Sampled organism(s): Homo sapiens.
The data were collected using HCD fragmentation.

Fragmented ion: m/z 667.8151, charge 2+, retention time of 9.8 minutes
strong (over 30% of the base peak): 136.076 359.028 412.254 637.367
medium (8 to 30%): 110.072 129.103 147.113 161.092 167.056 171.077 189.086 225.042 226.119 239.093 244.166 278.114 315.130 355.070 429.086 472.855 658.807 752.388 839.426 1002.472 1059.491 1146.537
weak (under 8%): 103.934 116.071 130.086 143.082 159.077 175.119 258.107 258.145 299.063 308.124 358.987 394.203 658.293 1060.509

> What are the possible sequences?
TSSGYSDPQPAPK [firm]

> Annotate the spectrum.
- 637.37: y6
- 412.25: y4
- 136.08: Imm-Y
- 244.17: y2
- 129.10: y1-H2O
- 839.43: y8
- 161.09: a2
- 1146.54: y11
- 189.09: b2
- 658.81: p-H2O 2+
- 315.13: b4-H2O
- 1002.47: y9
- 147.11: y1
- 752.39: y7
- 171.08: b2-H2O
- 226.12: internal PQ
- 258.11: b3-H2O
- 130.09: y1-NH3
- 308.12: internal SGY

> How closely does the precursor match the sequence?
We calculate m/z 667.8148, so the error is +0.5 ppm.

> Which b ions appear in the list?
b2.

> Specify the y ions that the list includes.
y1, y2, y4, y6, y7, y8, y9 and y11.

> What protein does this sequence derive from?
Sperm protein associated with the nucleus on the X chromosome C (SPANXC, Q9NY87), residues 28 to 40; number of other genes with the same peptide: 1.